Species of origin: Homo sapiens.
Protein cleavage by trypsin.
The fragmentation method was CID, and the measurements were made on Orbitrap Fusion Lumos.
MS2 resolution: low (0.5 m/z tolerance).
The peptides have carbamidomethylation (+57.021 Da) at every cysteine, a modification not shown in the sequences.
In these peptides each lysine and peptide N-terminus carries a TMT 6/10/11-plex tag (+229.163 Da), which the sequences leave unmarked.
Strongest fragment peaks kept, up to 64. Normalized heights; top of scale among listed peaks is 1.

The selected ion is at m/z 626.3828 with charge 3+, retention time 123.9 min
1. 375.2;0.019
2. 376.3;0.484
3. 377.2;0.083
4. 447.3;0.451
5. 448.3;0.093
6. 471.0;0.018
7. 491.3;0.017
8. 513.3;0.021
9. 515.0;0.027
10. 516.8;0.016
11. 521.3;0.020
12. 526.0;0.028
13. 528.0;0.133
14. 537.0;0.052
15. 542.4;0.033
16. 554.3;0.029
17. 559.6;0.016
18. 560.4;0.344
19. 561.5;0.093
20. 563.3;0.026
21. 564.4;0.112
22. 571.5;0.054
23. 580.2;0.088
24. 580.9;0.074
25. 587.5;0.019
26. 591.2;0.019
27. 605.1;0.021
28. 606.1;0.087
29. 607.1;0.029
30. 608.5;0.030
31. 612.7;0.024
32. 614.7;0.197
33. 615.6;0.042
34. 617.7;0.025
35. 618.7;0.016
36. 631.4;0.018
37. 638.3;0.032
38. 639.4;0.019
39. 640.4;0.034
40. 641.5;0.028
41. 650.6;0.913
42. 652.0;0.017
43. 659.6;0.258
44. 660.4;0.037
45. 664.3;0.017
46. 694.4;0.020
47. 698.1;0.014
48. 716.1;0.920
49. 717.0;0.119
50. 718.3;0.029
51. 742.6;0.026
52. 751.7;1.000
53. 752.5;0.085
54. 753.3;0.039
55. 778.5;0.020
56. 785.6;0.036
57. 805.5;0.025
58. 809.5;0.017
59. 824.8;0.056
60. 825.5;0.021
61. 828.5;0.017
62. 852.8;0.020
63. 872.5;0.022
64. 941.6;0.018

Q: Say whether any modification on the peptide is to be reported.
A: Nope.

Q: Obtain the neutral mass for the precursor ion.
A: First m/z − 1.00728, then × 3: 1876.127 Da.

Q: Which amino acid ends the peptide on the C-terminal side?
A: Residue: lysine (K).

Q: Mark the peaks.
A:
376.3 → y1
377.2 → y1+i
447.3 → y2
448.3 → y2+i
528.0 → b8-18^2
537.0 → b8^2
542.4 → y3-18
560.4 → y3
561.5 → y3+i
580.2 → b9^2
650.6 → b11-18^2
659.6 → b11^2
716.1 → b12^2
751.7 → b13^2
785.6 → b5
805.5 → y6
872.5 → b6

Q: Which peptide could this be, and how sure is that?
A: ELVTLSSLSSAIAK (confidence 99%)

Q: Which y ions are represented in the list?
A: y1, y2, y3 and y6.

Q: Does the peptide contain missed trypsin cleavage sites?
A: Zero missed sites.